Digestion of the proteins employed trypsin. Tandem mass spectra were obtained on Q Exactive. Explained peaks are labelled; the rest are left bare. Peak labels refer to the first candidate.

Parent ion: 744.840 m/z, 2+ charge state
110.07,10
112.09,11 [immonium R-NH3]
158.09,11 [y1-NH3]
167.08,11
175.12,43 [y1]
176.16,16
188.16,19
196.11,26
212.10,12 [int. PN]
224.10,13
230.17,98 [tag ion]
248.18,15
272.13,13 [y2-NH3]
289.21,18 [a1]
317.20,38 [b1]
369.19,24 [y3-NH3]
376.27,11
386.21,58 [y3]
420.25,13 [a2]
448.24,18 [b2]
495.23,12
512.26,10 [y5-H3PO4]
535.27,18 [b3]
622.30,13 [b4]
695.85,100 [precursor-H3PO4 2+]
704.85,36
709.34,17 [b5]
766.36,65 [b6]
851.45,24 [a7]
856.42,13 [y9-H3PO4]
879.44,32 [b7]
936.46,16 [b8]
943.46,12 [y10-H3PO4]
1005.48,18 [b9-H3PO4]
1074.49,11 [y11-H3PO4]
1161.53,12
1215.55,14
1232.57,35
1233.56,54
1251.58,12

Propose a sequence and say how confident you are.
[TMT6plex]-SMSSSGLGS[Phospho]PNR (confident, 99%)

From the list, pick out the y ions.
y1 and y3.